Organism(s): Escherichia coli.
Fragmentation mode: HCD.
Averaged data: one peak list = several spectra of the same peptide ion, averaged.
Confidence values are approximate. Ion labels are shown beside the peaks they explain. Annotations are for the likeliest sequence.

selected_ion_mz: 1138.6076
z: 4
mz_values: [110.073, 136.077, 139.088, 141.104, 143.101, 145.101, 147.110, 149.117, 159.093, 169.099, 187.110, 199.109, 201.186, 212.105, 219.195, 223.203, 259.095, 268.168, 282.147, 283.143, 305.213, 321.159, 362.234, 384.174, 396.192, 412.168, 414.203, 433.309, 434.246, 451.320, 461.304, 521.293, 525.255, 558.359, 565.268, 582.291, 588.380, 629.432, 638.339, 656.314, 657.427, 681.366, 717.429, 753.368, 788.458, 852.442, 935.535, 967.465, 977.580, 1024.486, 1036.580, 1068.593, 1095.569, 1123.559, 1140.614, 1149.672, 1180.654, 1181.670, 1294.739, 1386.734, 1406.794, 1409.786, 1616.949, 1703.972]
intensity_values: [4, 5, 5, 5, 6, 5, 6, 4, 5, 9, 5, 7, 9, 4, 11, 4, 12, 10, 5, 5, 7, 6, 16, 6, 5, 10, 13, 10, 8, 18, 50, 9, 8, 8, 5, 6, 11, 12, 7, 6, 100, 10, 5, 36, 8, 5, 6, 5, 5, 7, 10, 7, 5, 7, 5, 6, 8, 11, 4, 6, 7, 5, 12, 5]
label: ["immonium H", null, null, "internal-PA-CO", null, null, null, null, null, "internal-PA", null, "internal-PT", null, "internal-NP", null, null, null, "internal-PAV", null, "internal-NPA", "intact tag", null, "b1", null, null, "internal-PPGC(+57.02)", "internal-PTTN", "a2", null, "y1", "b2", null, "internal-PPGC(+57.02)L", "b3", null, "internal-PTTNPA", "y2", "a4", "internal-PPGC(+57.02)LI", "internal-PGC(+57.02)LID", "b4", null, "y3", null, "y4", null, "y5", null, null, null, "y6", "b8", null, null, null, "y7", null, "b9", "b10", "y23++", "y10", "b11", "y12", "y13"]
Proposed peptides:
* (+304.21)-GVPVPPGC(+57.02)LIDVN(+0.98)GVPTTNPAVMQESPLGSLLTFAEHK(+304.21), high, 95%
* (+304.21)-GVPVPPGC(+57.02)LIDVNGVPTTN(+0.98)PAVMQESPLGSLLTFAEHK(+304.21), very low, 5%
Modifications: an iTRAQ 8-plex tag on the N-terminus, carbamidomethylation on C8, deamidation on N13 and an iTRAQ 8-plex tag on K38 | Chemical formula: C189[13C]14H328N50[15N]2O61S2 | Monoisotopic mass: 4550.4014 Da | Matched intensity: 66% | Protein: Hydroxycarboxylate dehydrogenase B (hcxB, P30178) | Protein's organism: Escherichia coli